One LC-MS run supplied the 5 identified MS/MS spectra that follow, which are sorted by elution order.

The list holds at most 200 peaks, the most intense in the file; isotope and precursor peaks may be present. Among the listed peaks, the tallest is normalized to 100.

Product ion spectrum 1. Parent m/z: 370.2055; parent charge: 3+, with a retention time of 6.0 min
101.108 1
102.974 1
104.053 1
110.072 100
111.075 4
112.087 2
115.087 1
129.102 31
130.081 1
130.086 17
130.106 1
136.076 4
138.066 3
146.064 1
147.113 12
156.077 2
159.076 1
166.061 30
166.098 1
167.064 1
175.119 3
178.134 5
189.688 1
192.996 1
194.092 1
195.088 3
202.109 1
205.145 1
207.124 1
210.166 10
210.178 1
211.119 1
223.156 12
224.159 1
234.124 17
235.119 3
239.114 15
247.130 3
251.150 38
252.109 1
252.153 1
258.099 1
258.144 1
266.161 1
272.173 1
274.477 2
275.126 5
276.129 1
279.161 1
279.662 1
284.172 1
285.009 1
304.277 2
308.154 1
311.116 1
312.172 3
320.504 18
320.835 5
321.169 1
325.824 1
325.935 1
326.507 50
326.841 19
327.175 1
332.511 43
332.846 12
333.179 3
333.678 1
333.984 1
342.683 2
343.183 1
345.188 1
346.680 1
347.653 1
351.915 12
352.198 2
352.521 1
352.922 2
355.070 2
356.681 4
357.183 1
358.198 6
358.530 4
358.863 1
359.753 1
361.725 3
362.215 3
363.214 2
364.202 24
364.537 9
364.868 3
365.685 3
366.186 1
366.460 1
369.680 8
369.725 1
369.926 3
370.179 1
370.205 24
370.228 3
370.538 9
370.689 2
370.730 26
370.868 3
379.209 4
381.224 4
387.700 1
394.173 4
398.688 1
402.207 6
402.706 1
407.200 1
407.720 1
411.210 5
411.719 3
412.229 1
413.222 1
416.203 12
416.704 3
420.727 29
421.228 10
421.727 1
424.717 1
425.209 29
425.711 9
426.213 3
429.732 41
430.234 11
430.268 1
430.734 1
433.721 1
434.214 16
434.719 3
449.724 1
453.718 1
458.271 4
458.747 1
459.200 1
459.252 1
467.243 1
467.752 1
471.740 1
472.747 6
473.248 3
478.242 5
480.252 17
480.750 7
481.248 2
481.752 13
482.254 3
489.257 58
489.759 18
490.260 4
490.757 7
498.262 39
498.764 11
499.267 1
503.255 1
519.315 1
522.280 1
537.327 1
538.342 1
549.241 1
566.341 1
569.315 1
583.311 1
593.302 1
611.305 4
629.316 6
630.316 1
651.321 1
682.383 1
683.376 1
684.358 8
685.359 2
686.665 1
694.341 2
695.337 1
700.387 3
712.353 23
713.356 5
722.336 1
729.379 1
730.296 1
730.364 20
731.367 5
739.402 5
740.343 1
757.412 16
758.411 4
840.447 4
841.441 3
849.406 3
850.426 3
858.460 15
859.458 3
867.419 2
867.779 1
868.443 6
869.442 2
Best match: IHTGYRPHK
Match confidence: confident, 99%
Fragment annotation: 101.108 is immonium K, 110.072 is immonium H, 111.075 is immonium H isotope, 112.087 is immonium R-NH3, 129.102 is y1-H2O, 130.086 is y1-NH3, 130.106 is y1-H2O isotope, 136.076 is immonium Y, 147.113 is y1, 159.076 is TG internal, 207.124 is PH-CO internal, 211.119 is HT-CO internal, 223.156 is a2, 224.159 is a2 isotope, 235.119 is PH internal, 239.114 is HT internal, 251.150 is b2, 252.153 is b2 isotope, 266.161 is y2-H2O, 284.172 is y2, 332.511 is y8^3, 332.846 is y8^3 isotope, 333.179 is y8^3 2nd isotope, 352.198 is b3, 363.214 is y3-H2O, 364.202 is parent-H2O^3, 364.537 is parent-H2O^3 isotope, 364.868 is parent-H2O^3 2nd isotope, 370.205 is parent^3, 370.538 is parent^3 isotope, 379.209 is y6^2, 381.224 is y3, 413.222 is b7^2, 420.727 is y7-H2O^2, 421.228 is y7-H2O^2 isotope, 421.727 is y7-H2O^2 2nd isotope, 429.732 is y7^2, 430.234 is y7^2 isotope, 430.734 is y7^2 2nd isotope, 459.200 is HTGY internal, 472.747 is b8-H2O^2, 473.248 is b8-H2O^2 isotope, 478.242 is TGYR internal, 481.752 is b8^2, 482.254 is b8^2 isotope, 489.257 is y8-H2O^2, 489.759 is y8-H2O^2 isotope, 490.260 is y8-H2O^2 2nd isotope, 498.262 is y8^2, 498.764 is y8^2 isotope, 499.267 is y8^2 2nd isotope, 519.315 is y4-H2O, 537.327 is y4, 700.387 is y5, 757.412 is y6, 758.411 is y6 isotope, 840.447 is y7-H2O, 858.460 is y7, 859.458 is y7 isotope

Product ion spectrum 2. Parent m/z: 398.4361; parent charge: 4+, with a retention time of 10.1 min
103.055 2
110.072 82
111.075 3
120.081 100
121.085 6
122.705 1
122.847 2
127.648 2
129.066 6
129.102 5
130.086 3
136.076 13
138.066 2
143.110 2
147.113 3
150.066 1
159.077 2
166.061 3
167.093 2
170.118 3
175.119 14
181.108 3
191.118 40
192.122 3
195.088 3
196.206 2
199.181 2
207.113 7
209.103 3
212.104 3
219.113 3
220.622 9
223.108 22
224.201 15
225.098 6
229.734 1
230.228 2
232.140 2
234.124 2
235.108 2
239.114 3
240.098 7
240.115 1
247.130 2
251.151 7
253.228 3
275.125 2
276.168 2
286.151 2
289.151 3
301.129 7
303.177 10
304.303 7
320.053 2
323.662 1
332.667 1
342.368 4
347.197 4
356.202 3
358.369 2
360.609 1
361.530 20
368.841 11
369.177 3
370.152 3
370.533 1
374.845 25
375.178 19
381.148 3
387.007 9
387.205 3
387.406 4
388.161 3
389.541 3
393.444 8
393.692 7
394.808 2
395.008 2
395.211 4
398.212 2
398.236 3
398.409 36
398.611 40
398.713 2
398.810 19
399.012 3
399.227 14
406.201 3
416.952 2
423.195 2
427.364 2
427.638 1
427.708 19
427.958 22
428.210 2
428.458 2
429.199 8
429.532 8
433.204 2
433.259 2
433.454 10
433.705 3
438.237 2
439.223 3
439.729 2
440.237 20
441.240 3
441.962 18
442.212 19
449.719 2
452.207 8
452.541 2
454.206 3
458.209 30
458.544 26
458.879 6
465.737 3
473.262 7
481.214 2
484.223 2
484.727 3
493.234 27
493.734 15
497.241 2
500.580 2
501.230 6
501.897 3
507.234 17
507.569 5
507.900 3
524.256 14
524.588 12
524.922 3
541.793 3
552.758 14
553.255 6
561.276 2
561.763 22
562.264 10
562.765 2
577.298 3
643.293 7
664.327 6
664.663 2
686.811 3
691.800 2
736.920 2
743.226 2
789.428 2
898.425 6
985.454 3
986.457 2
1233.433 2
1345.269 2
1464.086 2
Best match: AFSYHSSFSHHQR
Match confidence: confident, 99%
Fragment annotation: 110.072 is immonium H, 111.075 is immonium H isotope, 120.081 is immonium F, 121.085 is immonium F isotope, 136.076 is immonium Y, 175.119 is y1, 191.118 is a2, 192.122 is a2 isotope, 207.113 is FS-CO internal, 219.113 is b2, 220.622 is y3^2, 225.098 is HS internal, 235.108 is FS internal, 247.130 is HH-CO internal, 275.125 is HH internal, 286.151 is y2-NH3, 289.151 is y4^2, 301.129 is YH internal, 303.177 is y2, 323.662 is y5-H2O^2, 332.667 is y5^2, 370.152 is SYH-H2O internal, 374.845 is y9^3, 375.178 is y9^3 isotope, 388.161 is SYH internal, 406.201 is y6^2, 429.199 is y10^3, 429.532 is y10^3 isotope, 440.237 is y3, 441.240 is y3 isotope, 449.719 is y7^2, 458.209 is y11^3, 458.544 is y11^3 isotope, 458.879 is y11^3 2nd isotope, 484.223 is y8-H2O^2, 484.727 is y8-H2O^2 isotope, 493.234 is y8^2, 493.734 is y8^2 isotope, 507.234 is y12^3, 507.569 is y12^3 isotope, 507.900 is y12^3 2nd isotope, 552.758 is y9-H2O^2, 553.255 is y9-H2O^2 isotope, 561.763 is y9^2, 562.264 is y9^2 isotope, 562.765 is y9^2 2nd isotope, 577.298 is y4, 643.293 is y10^2, 664.327 is y5, 686.811 is y11^2, 898.425 is y7, 985.454 is y8, 986.457 is y8 isotope

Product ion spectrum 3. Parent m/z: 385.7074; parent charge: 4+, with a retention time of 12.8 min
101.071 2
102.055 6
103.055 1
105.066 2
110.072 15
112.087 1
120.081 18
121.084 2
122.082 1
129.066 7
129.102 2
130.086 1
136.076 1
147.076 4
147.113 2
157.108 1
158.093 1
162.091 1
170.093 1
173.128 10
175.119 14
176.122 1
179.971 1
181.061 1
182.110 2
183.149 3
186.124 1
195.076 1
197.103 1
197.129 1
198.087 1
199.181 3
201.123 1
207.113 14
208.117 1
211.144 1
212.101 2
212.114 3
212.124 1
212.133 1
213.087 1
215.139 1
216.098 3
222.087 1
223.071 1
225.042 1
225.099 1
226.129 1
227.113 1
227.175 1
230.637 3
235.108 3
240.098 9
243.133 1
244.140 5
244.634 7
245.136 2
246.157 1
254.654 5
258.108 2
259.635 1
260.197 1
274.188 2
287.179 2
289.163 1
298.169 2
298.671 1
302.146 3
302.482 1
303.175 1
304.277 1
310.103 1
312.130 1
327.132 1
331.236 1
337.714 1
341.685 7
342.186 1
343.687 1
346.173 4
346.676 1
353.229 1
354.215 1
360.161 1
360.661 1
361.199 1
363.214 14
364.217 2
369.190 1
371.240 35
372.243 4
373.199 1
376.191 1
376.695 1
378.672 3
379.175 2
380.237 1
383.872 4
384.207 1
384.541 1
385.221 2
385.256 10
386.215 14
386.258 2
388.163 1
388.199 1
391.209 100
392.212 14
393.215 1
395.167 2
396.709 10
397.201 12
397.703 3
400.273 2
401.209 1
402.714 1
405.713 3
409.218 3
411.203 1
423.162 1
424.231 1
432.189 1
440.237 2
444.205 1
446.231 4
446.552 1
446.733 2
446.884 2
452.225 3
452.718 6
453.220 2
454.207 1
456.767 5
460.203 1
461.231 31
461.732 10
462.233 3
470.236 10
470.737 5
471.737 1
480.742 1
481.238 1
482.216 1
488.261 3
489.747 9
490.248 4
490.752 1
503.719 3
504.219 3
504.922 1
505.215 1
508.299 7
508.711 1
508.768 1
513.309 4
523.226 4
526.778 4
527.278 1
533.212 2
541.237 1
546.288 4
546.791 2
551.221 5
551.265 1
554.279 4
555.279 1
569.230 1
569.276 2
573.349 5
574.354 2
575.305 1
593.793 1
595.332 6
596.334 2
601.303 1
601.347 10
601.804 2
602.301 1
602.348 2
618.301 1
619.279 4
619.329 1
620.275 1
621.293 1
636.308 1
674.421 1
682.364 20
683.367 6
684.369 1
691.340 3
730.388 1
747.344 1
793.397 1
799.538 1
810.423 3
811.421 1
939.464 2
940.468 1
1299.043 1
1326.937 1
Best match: RSFPIEQSSHPVR
Match confidence: confident, 99%
Fragment annotation: 101.071 is immonium Q, 102.055 is immonium E, 110.072 is immonium H, 112.087 is immonium R-NH3, 120.081 is immonium F, 121.084 is immonium F isotope, 157.108 is y1-H2O, 158.093 is y1-NH3, 175.119 is y1, 176.122 is y1 isotope, 183.149 is PI-CO internal, 186.124 is y3^2, 197.103 is SH-CO internal, 197.129 is PV internal, 198.087 is QS-H2O internal, 207.113 is SF-CO internal, 208.117 is SF-CO internal isotope, 211.144 is PI internal, 215.139 is IE-CO internal, 216.098 is QS internal, 225.099 is SH internal, 226.129 is b2-H2O, 227.113 is b2-NH3, 235.108 is SF internal, 240.098 is EQ-H2O internal, 243.133 is IE internal, 244.140 is b2, 244.634 is b4^2, 245.136 is b4^2 isotope, 254.654 is y4^2, 258.108 is EQ internal, 274.188 is y2, 289.163 is y5-H2O^2, 298.169 is y5^2, 298.671 is y5^2 isotope, 312.130 is SSH internal, 341.685 is y6^2, 342.186 is y6^2 isotope, 353.229 is y3-H2O, 354.215 is y3-NH3, 363.214 is a3, 364.217 is a3 isotope, 371.240 is y3, 372.243 is y3 isotope, 373.199 is b3-H2O, 383.872 is y10^3, 384.207 is y10^3 isotope, 384.541 is y10^3 2nd isotope, 391.209 is b3, 392.212 is b3 isotope, 393.215 is b3 2nd isotope, 396.709 is y7-H2O^2, 397.201 is y7-NH3^2, 397.703 is y7-NH3^2 isotope, 405.713 is y7^2, 461.231 is y8-H2O^2, 461.732 is y8-H2O^2 isotope, 462.233 is y8-H2O^2 2nd isotope, 470.236 is y8^2, 470.737 is y8^2 isotope, 488.261 is b4, 508.299 is y4, 526.778 is y9^2, 527.278 is y9^2 isotope, 555.279 is PIEQS internal, 573.349 is a5, 574.354 is a5 isotope, 575.305 is y10^2, 595.332 is y5, 596.334 is y5 isotope, 601.347 is b5, 602.348 is b5 isotope, 682.364 is y6, 683.367 is y6 isotope, 684.369 is y6 2nd isotope, 730.388 is b6, 793.397 is y7-NH3, 810.423 is y7, 811.421 is y7 isotope, 939.464 is y8, 940.468 is y8 isotope

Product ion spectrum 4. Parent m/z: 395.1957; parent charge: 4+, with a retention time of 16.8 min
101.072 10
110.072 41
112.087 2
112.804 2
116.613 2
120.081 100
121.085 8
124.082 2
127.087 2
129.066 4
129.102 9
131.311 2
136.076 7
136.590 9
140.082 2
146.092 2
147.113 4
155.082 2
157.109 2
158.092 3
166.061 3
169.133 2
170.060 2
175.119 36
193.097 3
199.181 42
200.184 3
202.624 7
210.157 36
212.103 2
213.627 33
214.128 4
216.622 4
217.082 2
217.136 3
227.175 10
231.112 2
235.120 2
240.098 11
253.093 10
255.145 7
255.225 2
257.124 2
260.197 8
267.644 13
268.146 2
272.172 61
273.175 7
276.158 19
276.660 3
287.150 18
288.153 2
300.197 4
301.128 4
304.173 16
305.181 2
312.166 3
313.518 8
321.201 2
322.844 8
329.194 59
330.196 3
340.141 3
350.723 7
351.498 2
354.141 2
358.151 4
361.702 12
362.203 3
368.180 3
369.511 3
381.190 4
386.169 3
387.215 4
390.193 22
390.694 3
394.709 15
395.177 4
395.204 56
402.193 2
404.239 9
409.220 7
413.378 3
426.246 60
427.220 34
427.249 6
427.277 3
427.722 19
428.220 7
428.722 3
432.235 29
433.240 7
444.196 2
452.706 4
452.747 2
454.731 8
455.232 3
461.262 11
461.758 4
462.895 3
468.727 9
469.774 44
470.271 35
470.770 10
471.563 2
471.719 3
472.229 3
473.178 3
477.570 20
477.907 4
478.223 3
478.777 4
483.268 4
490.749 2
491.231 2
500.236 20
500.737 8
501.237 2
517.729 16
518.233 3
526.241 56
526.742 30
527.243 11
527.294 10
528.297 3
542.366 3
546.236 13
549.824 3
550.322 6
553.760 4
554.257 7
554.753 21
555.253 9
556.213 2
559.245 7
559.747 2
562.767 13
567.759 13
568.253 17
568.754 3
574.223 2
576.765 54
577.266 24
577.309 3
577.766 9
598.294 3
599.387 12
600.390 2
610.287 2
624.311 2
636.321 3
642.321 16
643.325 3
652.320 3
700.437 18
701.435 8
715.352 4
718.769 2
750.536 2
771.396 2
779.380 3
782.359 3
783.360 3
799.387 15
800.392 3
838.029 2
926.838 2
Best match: FRQFGYHDTPGPR
Match confidence: confident, 99%
Fragment annotation: 101.072 is immonium Q, 110.072 is immonium H, 112.087 is immonium R-NH3, 120.081 is immonium F, 121.085 is immonium F isotope, 127.087 is PG-CO internal, 136.076 is immonium Y, 136.590 is y2^2, 155.082 is PG internal, 157.109 is y1-H2O, 158.092 is y1-NH3, 175.119 is y1, 213.627 is y4^2, 214.128 is y4^2 isotope, 216.622 is b3^2, 217.082 is DT internal, 253.093 is HD internal, 255.145 is y2-NH3, 272.172 is y2, 273.175 is y2 isotope, 287.150 is b2-NH3, 288.153 is b2-NH3 isotope, 301.128 is YH internal, 304.173 is b2, 312.166 is y3-NH3, 329.194 is y3, 330.196 is y3 isotope, 354.141 is HDT internal, 358.151 is GYH internal, 381.190 is y7-H2O^2, 390.193 is y7^2, 390.694 is y7^2 isotope, 404.239 is a3, 409.220 is y4-NH3, 426.246 is y4, 427.249 is y4 isotope, 432.235 is b3, 433.240 is b3 isotope, 468.727 is b7^2, 473.178 is GYHD internal, 477.570 is y12^3, 477.907 is y12^3 isotope, 491.231 is y9-H2O^2, 500.236 is y9^2, 500.737 is y9^2 isotope, 501.237 is y9^2 2nd isotope, 517.729 is b8-NH3^2, 518.233 is b8-NH3^2 isotope, 526.241 is b8^2, 526.742 is b8^2 isotope, 527.243 is b8^2 2nd isotope, 527.294 is y5, 528.297 is y5 isotope, 567.759 is b9-H2O^2, 568.253 is b9-NH3^2, 568.754 is b9-NH3^2 isotope, 576.765 is b9^2, 577.266 is b9^2 isotope, 577.766 is b9^2 2nd isotope, 624.311 is y6-H2O, 636.321 is b5, 642.321 is y6, 643.325 is y6 isotope, 771.396 is a6, 779.380 is y7, 782.359 is b6-NH3, 799.387 is b6, 800.392 is b6 isotope

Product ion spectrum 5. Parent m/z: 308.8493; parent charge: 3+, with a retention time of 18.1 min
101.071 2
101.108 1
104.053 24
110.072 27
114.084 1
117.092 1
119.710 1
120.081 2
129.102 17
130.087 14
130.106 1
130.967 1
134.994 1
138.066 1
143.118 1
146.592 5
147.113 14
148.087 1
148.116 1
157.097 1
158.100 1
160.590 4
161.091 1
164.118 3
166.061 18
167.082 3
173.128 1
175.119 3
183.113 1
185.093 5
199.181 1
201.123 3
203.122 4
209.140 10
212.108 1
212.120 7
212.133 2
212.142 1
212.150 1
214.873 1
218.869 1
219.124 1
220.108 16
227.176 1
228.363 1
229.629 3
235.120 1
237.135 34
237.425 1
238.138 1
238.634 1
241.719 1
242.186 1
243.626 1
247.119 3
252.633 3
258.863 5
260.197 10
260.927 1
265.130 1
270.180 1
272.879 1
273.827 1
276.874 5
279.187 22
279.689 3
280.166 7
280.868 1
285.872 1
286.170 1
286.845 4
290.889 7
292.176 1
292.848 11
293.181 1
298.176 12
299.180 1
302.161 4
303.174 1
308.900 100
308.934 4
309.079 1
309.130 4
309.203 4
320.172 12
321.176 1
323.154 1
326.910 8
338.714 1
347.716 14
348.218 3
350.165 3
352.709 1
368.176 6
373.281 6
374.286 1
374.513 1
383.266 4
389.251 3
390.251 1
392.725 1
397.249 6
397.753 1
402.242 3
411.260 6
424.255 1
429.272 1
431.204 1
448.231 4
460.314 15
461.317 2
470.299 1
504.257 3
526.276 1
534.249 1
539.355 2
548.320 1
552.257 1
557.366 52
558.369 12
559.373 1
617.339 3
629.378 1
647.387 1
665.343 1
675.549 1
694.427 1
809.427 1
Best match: MVHPSLLK
Match confidence: confident, 99%
Fragment annotation: 101.108 is immonium K, 104.053 is immonium M, 110.072 is immonium H, 129.102 is y1-H2O, 130.087 is y1-NH3, 130.106 is y1-H2O isotope, 147.113 is y1, 148.116 is y1 isotope, 157.097 is PS-CO internal, 167.082 is PS-H2O internal, 173.128 is SL-CO internal, 183.113 is SL-H2O internal, 185.093 is PS internal, 199.181 is LL-CO internal, 201.123 is SL internal, 203.122 is a2, 209.140 is VH-CO internal, 227.176 is LL internal, 235.120 is HP internal, 237.135 is VH internal, 238.138 is VH internal isotope, 242.186 is y2-H2O, 260.197 is y2, 270.180 is y5-H2O^2, 279.187 is y5^2, 279.689 is y5^2 isotope, 280.166 is PSL-H2O internal, 298.176 is PSL internal, 299.180 is PSL internal isotope, 303.174 is parent-NH3^3, 338.714 is y6-H2O^2, 347.716 is y6^2, 348.218 is y6^2 isotope, 350.165 is b3-H2O, 368.176 is b3, 373.281 is y3, 374.286 is y3 isotope, 397.249 is y7^2, 397.753 is y7^2 isotope, 411.260 is PSLL internal, 460.314 is y4, 461.317 is y4 isotope, 534.249 is b5-H2O, 539.355 is y5-H2O, 552.257 is b5, 557.366 is y5, 558.369 is y5 isotope, 559.373 is y5 2nd isotope, 665.343 is b6, 694.427 is y6

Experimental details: The sample was obtained from Homo sapiens. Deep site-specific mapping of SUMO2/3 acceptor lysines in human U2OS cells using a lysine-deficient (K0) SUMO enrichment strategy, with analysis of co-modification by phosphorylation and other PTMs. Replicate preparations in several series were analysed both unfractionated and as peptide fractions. Sample details: strain: U2OS; material: cells; method: Q Exactive HF; fraction: F5. Protease for the digest: trypsin. Note that fragmentation was by HCD.